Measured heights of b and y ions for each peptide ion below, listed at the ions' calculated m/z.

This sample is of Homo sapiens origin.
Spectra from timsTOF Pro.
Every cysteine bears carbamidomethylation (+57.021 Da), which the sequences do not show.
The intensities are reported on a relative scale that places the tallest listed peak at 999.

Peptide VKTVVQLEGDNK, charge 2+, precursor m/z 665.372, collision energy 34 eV
329.218 [808] [b3]; 428.287 [433] [b4]; 433.204 [999] [y4]
562.247 [687] [y5]; 655.414 [439] [b6]; 675.331 [974] [y6]
768.498 [465] [b7]; 803.389 [465] [y7]; 902.458 [433] [y8]
1001.526 [299] [y9]; 1069.589 [484] [b10]; 1102.574 [401] [y10]
1230.669 [312] [y11]

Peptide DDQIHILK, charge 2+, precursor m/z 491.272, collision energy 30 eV
231.061 [999] [b2]; 359.120 [981] [b3]; 373.281 [666] [y3]
472.204 [500] [b4]; 510.340 [683] [y4]; 609.263 [833] [b5]
623.424 [648] [y5]; 722.347 [473] [b6]; 751.482 [552] [y6]
835.431 [333] [b7]; 866.509 [315] [y7]

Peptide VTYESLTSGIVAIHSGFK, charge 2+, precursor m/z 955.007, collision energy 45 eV
351.203 [606] [y3]; 438.235 [999] [y4]; 493.229 [910] [b4]
575.294 [919] [y5]; 580.261 [537] [b5]; 688.378 [338] [y6]
759.415 [472] [y7]; 794.393 [418] [b7]; 858.483 [263] [y8]
971.567 [830] [y9]; 1028.589 [104] [y10]; 1115.621 [283] [y11]
1150.599 [343] [b11]; 1216.668 [124] [y12]; 1221.636 [263] [b12]
1329.753 [467] [y13]; 1416.785 [234] [y14]

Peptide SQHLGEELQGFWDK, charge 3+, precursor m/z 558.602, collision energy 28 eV
262.135 [766] [b5++]; 466.241 [844] [b4]; 523.262 [708] [b5]
652.305 [970] [b6]; 652.309 [689] [y5]; 764.347 [640] [b13++]
780.367 [582] [y6]; 781.348 [999] [b7]; 893.452 [514] [y7]
894.432 [621] [b8]; 1079.512 [262] [b10]

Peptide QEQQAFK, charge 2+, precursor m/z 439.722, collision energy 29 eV
294.181 [901] [y2]; 365.218 [830] [y3]; 386.167 [526] [b3]
493.277 [722] [y4]; 514.226 [678] [b4]; 621.336 [999] [y5]
732.331 [419] [b6]; 750.378 [758] [y6]

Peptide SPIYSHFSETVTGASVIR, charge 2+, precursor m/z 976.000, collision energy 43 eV
548.271 [746] [b5]; 703.410 [999] [y7]; 802.478 [758] [y8]
832.399 [736] [b7]; 1119.600 [571] [y11]; 1266.669 [812] [y12]

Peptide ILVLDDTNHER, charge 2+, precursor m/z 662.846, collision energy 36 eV
227.175 [695] [b2]; 326.244 [405] [b3]; 441.220 [345] [y3]
555.263 [442] [y4]; 656.311 [681] [y5]; 771.338 [999] [y6]
886.365 [451] [y7]; 999.449 [898] [y8]; 1021.531 [428] [b9]
1098.517 [571] [y9]; 1211.601 [267] [y10]

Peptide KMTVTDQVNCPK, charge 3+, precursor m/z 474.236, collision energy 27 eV
361.190 [999] [b3]; 404.196 [358] [y3]; 460.259 [358] [b4]
518.239 [915] [y4]; 561.307 [725] [b5]; 617.308 [731] [y5]
676.333 [268] [b6]; 745.366 [358] [y6]; 804.392 [925] [b7]
860.393 [321] [y7]; 903.460 [358] [b8]

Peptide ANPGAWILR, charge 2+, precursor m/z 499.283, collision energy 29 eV
283.140 [322] [b3]; 288.203 [366] [y2]; 401.287 [596] [y3]
587.366 [584] [y4]; 658.404 [278] [y5]; 715.425 [862] [y6]
812.478 [999] [y7]

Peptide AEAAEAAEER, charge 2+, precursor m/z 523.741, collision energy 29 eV
272.124 [845] [b3]; 504.241 [692] [y4]; 614.278 [490] [b7]
704.321 [692] [y6]; 775.358 [730] [y7]; 846.395 [999] [y8]

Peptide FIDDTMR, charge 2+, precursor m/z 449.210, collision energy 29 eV
306.159 [537] [y2]; 407.207 [453] [y3]; 522.234 [426] [y4]
637.261 [999] [y5]; 750.345 [435] [y6]

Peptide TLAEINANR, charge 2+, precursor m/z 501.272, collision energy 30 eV
215.139 [70] [b2]; 286.176 [39] [b3]; 289.162 [54] [y2]
360.199 [67] [y3]; 415.219 [108] [b4]; 474.242 [36] [y4]
528.303 [72] [b5]; 587.326 [212] [y5]; 713.383 [52] [b7]
716.369 [447] [y6]; 787.406 [999] [y7]; 900.490 [48] [y8]